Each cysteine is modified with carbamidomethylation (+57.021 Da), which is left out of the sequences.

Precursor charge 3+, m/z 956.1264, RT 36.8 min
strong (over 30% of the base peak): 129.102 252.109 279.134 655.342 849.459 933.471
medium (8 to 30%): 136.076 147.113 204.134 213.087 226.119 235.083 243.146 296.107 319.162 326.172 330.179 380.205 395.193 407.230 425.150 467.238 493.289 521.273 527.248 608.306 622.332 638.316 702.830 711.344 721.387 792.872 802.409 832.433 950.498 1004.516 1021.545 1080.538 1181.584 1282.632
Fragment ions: y2 +PY at 279.13 | y3 +K at 407.23 | y4 +N at 521.27 | y5 +S at 608.31 | y6 +L at 721.39 | y8 +PD at 933.47 | y8²⁺ at 467.24 | y9 +F at 1080.54 | y10 +T at 1181.58 | y11 +T at 1282.63 | b2 +NH at 252.11 | b3 +K at 380.21 | b4 +L at 493.29 | b5 +E at 622.33 | b7 +NI at 849.46 | b8 +T at 950.50 | b9 +A at 1021.55 | b13²⁺ at 711.34 | b14²⁺ +Y at 792.87 | b2-NH3 at 235.08 | b7-NH3 at 832.43 | b9-NH3 at 1004.52 | b13-NH3²⁺ at 702.83 | PD internal at 213.09 | NK internal at 243.15 | PDL internal at 326.17 | SNK internal at 330.18 | PDLSN internal at 527.25 | PDLSNK internal at 655.34 | Y immonium at 136.08
Sequence: NHKLENITAGNNDYTTFPDLSNKPY
Probability: 99%
Modifications: none; Molecular formula: C126H188N34O43; Theoretical neutral mass: 2865.3570 Da; Mass error: +0.1 ppm; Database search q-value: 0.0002; Peptide ends: one end was not made by the enzyme

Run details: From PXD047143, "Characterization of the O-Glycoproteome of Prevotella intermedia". The sample was obtained from Prevotella intermedia ATCC 25611 = DSM 20706. Experimental condition: strain: ATCC 25611. Digestion: trypsin. Note that the instrument was Orbitrap Fusion Lumos.